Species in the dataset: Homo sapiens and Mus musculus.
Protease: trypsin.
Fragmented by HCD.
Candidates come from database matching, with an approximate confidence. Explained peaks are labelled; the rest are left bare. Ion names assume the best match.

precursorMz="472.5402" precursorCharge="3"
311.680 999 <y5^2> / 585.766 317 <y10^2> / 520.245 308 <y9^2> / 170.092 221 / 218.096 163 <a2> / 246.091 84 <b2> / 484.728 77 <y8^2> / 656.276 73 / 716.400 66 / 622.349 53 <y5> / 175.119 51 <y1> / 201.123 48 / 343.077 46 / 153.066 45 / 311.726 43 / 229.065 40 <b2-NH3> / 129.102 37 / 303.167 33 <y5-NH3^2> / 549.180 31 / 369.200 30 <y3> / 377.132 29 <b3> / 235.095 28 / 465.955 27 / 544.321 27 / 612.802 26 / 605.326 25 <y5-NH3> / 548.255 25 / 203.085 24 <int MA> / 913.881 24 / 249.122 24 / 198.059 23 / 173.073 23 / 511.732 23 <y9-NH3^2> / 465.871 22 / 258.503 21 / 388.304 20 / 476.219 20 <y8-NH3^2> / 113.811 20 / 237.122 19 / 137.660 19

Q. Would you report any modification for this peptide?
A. Yes, modified as follows: carbamidomethylation on C6.

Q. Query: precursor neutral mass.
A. With 1.00728 as the proton mass, (m/z − 1.00728) × 3 = 1414.599 Da.

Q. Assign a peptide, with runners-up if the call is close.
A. NMMAAC[Carbamidomethyl]DPRHGR - confident, 99%